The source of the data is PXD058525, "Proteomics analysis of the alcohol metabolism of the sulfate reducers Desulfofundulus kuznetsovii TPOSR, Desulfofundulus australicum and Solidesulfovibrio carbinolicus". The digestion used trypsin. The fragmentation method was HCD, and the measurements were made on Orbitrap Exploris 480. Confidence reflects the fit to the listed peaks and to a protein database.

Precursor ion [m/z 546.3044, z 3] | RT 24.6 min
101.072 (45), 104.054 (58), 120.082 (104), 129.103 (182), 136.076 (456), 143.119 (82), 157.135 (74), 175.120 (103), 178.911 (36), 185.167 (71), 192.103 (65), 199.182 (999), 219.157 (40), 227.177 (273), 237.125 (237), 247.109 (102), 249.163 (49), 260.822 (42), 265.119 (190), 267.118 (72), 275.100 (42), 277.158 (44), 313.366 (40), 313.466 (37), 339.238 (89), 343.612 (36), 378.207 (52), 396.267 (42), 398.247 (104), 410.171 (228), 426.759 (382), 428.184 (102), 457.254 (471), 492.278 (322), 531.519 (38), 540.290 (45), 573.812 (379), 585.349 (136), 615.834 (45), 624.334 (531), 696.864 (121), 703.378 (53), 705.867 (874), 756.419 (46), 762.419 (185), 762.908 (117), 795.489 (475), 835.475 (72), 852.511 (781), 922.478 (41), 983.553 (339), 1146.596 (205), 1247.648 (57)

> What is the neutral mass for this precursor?
Using (m/z − 1.00728) × 3, the mass is 1635.891 Da.

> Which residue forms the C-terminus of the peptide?
Arginine, i.e. R.

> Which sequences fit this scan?
IIYTYMGPLKPNAR (confidence 99%)

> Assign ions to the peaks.
175.120 -> y(1); 457.254 -> y(4); 585.349 -> y(5); 795.489 -> y(7); 398.247 -> y(7)²⁺; 852.511 -> y(8); 426.759 -> y(8)²⁺; 983.553 -> y(9); 492.278 -> y(9)²⁺; 573.812 -> y(10)²⁺; 1247.648 -> y(11); 624.334 -> y(11)²⁺; 705.867 -> y(12)²⁺; 762.419 -> y(13)²⁺; 227.177 -> b(2); 835.475 -> y(8)-NH3; 696.864 -> y(12)-H2O²⁺; 199.182 -> a(2); 237.125 -> int(YT-CO); 247.109 -> int(YT-H2O); 249.163 -> int(IY-CO); 265.119 -> int(YT); 277.158 -> int(IY); 339.238 -> int(PLK); 378.207 -> int(IYT); 410.171 -> int(YTY-H2O); 428.184 -> int(YTY); 104.054 -> immonium M; 136.076 -> immonium Y

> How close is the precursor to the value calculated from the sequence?
The computed m/z is 546.3008; the error is therefore +6.5 ppm.